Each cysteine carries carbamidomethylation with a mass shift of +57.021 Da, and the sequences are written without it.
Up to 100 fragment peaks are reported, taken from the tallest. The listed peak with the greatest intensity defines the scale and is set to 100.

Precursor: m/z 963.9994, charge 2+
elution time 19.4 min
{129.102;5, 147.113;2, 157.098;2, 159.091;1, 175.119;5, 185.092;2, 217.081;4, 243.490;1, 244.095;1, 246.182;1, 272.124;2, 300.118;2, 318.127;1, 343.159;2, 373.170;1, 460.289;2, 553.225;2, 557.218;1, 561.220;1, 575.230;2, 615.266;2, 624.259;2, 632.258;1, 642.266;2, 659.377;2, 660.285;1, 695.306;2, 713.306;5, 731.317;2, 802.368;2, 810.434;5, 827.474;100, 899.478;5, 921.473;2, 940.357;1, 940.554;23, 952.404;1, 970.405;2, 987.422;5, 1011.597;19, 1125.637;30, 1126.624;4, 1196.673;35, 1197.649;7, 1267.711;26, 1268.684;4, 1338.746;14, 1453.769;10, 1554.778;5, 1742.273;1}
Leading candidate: GVDTTDAAANAIPAAQTLAR
Reliability: 99%
Mods: none | Chemical formula: C80H135N25O30 | Theoretical neutral mass: 1925.9807 Da | Error: +1.9 ppm | Explained intensity: 85% | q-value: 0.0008 | Species: Escherichia coli
Marked peaks:
a2 129.102
b2 157.098
y1 175.119
int(DT) 217.081
b3 272.124
int(DTT-H2O) 300.118
int(DTT) 318.127
b4 373.170
y4 460.289
b7-H2O 642.266
y6 659.377
b7 660.285
b8-H2O 713.306
b8 731.317
b9 802.368
y8-NH3 810.434
y8 827.474
y9 940.554
b11-NH3 970.405
b11 987.422
y10 1011.597
y11 1125.637
y12 1196.673
y13 1267.711
y14 1338.746
y15 1453.769

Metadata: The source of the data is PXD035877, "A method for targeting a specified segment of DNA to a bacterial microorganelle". The sample analysed here came from Escherichia coli. Experimental condition: strain: JW0336 (Keio collection, lacI deletion); material: affinity-purified Pdu microcompartments; treatment: L-arabinose induction; dose: 0.4% L-arabinose; time: 1 h induction; medium: M9 minimal medium with 0.2% glucose; extract: SDS-PAGE gel band tryptic digest; method: nanoLC C18, solariX XR FT-ICR, HCD MS/MS. Digestion enzyme: trypsin. The method of fragmentation was HCD.